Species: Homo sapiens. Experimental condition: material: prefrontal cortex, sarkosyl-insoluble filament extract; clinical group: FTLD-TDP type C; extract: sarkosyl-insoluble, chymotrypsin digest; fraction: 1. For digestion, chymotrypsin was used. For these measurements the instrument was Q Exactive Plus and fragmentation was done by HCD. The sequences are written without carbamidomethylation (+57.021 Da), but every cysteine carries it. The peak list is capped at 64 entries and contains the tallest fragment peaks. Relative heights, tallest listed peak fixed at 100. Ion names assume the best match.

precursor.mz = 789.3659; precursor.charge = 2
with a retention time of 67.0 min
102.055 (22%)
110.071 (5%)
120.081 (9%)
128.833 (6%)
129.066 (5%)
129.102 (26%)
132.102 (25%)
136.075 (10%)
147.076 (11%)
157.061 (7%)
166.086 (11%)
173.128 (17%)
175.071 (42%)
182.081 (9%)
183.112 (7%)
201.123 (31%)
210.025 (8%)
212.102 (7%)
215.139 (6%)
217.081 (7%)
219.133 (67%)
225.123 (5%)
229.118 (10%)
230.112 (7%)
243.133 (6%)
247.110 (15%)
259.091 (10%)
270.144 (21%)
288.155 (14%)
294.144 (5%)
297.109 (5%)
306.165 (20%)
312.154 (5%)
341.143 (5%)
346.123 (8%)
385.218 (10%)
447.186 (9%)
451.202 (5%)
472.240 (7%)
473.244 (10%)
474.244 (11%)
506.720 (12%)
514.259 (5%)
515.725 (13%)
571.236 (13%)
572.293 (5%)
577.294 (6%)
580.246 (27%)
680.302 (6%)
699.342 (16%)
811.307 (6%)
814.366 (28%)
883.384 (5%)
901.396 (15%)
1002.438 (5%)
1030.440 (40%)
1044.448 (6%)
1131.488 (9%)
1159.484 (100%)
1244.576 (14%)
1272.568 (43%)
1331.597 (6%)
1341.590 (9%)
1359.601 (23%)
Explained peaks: 132.10: y1, 219.13: y2, 306.17: y3, 229.12: b2, 385.22: b3, 514.26: b4, 699.34: b6, 814.37: b7, 901.40: b8, 451.20: b8++, 1030.44: b9, 515.73: b9++, 1159.48: b10, 580.25: b10++, 1272.57: b11, 1359.60: b12, 680.30: b12++, 288.16: y3-H2O, 1331.60: y12-H2O, 883.38: b8-H2O, 506.72: b9-H2O++, 571.24: b10-H2O++, 1341.59: b12-H2O, 201.12: a2, 1131.49: a10, 1244.58: a11, 147.08: internal SS-CO, 157.06: internal SS-H2O, 175.07: internal SS, 215.14: internal EL-CO, 217.08: internal SE, 225.12: internal EL-H2O, 243.13: internal EL, 259.09: internal EE, 346.12: internal SEE, 102.06: imm E
Putative IDs: {"DLREGQDSEELSSL": 0.99}
Monoisotopic mass: 1576.7217 Da | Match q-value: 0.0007 | Protein: Hormone-sensitive lipase (LIPE, Q05469) | Measured neutral mass: 1576.717 Da | Residues whose order the peaks leave open: D1-L2, G5-Q6